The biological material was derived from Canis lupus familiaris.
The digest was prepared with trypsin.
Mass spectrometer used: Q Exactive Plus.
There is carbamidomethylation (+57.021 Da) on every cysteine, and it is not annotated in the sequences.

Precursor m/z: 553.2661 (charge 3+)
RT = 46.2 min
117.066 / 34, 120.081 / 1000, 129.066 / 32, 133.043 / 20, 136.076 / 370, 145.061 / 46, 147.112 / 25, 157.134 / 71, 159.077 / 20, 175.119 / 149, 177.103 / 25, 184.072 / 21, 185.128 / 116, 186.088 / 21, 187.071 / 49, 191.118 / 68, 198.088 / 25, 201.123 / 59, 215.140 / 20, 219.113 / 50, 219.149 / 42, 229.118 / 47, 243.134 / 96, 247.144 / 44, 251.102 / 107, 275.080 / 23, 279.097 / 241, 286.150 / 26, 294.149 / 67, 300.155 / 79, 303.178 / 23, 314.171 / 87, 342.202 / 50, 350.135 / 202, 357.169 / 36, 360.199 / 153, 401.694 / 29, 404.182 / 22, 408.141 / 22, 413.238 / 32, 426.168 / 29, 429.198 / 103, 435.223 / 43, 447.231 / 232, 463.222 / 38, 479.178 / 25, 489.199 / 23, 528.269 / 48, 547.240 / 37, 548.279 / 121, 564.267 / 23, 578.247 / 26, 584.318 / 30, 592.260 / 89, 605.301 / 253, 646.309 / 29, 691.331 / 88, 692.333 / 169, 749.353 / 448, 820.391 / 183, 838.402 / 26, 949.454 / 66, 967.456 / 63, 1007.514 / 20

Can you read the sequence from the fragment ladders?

The precursor at m/z 553.2661, charge 3+, has a neutral mass of 1656.776 Da.

y series read C-terminus first; origin at water plus a proton (19.018):
y1 175.119: +156.101 = R
y2 303.178: +128.059 = Q
y3 360.199: +57.021 = G
y4 447.231: +87.032 = S
y5 548.279: +101.048 = T
y6 605.301: +57.022 = G
y7 692.333: +87.032 = S
y8 749.353: +57.020 = G
y9 820.391: +71.038 = A
y10 967.456: +147.065 = F
The whole peptide (MH+) lies 690.33 above the last y ion, matching an unassigned stretch

b-ion ladder, read starting at the N-terminus, from a single proton (1.007):
b2 279.097: +278.090 = a gap that could be D + Y, or F + M, or M + M(+15.99)
b3 350.135: +71.038 = A
b4 463.222: +113.087 = L/I
b5 592.260: +129.038 = E
b6 691.331: +99.071 = V
b7 838.402: +147.071 = F

From these steps alone: {278.090}ALEVFAGSGTSGQR. Read L as L or I.

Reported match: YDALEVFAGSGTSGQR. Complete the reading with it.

YD weighs 278.090, for the gap of 278.090.
Whole peptide: calculated 1656.774 Da, measured 1656.776.

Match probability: 99%
Peak labels: int(GS-28) 117.066, imm. F 120.081, int(AG) 129.066, imm. Y 136.076, int(GS) 145.061, int(AL-28) 157.134, int(GT) 159.077, y1 175.119, int(AL) 185.128, int(GQ) 186.088, int(DA) 187.071, int(FA-28) 191.118, int(EV-28) 201.123, int(LE-28) 215.140, int(FA) 219.113, int(VF-28) 219.149, int(EV) 229.118, int(LE) 243.134, int(VF) 247.144, a2 251.102, b2 279.097, y2-17 286.150, y6-18^2 294.149, int(DAL) 300.155, y2 303.178, int(ALE) 314.171, int(LEV) 342.202, b3 350.135, y3 360.199, y9-18^2 401.694, int(ALEV) 413.238, int(DALE) 429.198, a4 435.223, y4 447.231, b4 463.222, y5 548.279, a5 564.267, b5 592.260, y6 605.301, b6 691.331, y7 692.333, y8 749.353, y9 820.391, b7 838.402, y10-18 949.454, y10 967.456